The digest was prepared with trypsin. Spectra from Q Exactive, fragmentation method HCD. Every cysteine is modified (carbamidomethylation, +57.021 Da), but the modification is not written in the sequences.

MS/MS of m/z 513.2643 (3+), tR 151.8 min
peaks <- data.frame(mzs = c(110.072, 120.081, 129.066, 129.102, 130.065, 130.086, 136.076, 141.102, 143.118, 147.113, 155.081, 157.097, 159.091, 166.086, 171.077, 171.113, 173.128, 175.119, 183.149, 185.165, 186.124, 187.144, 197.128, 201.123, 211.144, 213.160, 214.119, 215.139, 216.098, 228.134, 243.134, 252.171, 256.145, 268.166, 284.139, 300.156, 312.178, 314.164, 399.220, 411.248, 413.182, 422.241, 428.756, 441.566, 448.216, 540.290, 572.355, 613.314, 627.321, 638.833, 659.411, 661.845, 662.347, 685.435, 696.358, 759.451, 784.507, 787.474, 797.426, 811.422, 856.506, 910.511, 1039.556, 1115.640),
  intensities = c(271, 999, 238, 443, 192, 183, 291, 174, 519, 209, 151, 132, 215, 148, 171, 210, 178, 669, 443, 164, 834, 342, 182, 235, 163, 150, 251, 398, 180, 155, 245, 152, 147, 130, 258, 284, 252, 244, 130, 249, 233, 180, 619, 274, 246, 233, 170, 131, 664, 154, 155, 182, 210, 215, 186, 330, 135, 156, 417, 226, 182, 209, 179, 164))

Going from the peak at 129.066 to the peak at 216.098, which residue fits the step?
Measured gap 87.032 versus residue mass 87.032: a match to serine (S).

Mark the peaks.
175.119 is y1 +R, 312.178 is y2 +H, 411.248 is y3 +V, 540.290 is y4 +E, 797.426 is y7 +GVT, 399.220 is y7 2+, 910.511 is y8 +L, 1039.556 is y9 +E, 661.845 is y11 2+ +PW, 441.566 is y11 3+, 129.066 is b2 +AG, 216.098 is b3 +S, 696.358 is y12-H2O 2+, 300.156 is int ELG, 413.182 is int PWE, 110.072 is immonium H, 159.091 is immonium W, 662.347 is y11 2+ M+1

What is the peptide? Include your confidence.
1. AGSPWELGVTEVHR, probability 99%